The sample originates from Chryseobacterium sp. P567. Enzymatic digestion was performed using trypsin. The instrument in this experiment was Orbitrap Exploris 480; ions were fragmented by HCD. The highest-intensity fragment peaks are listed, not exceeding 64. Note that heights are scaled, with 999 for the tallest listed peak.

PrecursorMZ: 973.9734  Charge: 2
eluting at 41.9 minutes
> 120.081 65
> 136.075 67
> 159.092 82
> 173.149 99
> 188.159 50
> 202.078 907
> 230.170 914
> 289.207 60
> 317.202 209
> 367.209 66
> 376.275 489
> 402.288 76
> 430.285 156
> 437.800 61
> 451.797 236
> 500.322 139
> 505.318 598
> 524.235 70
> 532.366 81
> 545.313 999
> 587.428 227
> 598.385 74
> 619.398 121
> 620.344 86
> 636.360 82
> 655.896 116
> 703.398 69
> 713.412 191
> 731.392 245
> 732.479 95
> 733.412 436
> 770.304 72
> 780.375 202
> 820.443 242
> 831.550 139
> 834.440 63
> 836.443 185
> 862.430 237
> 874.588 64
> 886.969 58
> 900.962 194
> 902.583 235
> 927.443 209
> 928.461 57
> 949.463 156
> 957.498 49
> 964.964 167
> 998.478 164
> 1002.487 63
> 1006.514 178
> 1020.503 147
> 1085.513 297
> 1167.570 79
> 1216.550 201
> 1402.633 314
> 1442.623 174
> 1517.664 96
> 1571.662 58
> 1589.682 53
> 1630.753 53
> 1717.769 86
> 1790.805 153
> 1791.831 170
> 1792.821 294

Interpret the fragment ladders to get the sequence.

The neutral mass is 1945.932 Da for the 2+ precursor at m/z 973.9734.

y series, C-terminal residue first, counted from water plus a proton (19.018):
y1 376.275: +357.257 = K(+229.16)
y2 505.318: +129.043 = E
y3 620.344: +115.026 = D
y4 780.375: +160.031 = C(+57.02)
y5 927.443: +147.068 = F
y6 998.478: +71.035 = A
y7 1085.513: +87.035 = S
y8 1216.550: +131.037 = M
y9 1402.633: +186.083 = W
y10 1517.664: +115.031 = D
y11 1630.753: +113.089 = L/I
Between the last y ion and the whole peptide (MH+): 316.19 = S with the terminal +229.16

b ions, from the N-terminus, starting at a proton (1.007):
b1 317.202: +316.195 = S with the terminal +229.16
b2 430.285: +113.083 = L/I
b3 545.313: +115.028 = D
b4 731.392: +186.079 = W
b5 862.430: +131.038 = M
b6 949.463: +87.033 = S
b7 1020.503: +71.040 = A
b8 1167.570: +147.067 = F
b10 1442.623: +275.053 = a gap that may be C(+57.02) + D (this step gives no order)
b11 1571.662: +129.039 = E
The last b ion falls 357.27 short of MH+ minus water, which corresponds to K(+229.16)

The matching sequence is (+229.16)-SLDWMSAFC(+57.02)DEK(+229.16), which has a calculated mass of 1945.932 Da. Note that the steps do not separate L from I.

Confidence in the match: 99%
Peak identities: 120.081 -> immonium F, 159.092 -> immonium W, 230.170 -> whole tag, 289.207 -> a1, 317.202 -> b1, 376.275 -> y1, 402.288 -> a2, 430.285 -> b2, 505.318 -> y2, 545.313 -> b3, 620.344 -> y3, 703.398 -> a4, 731.392 -> b4, 780.375 -> y4, 834.440 -> a5, 862.430 -> b5, 927.443 -> y5, 949.463 -> b6, 964.964 -> precursor-H2O^2, 998.478 -> y6, 1002.487 -> b7-H2O, 1020.503 -> b7, 1085.513 -> y7, 1167.570 -> b8, 1216.550 -> y8, 1402.633 -> y9, 1442.623 -> b10, 1517.664 -> y10, 1571.662 -> b11, 1630.753 -> y11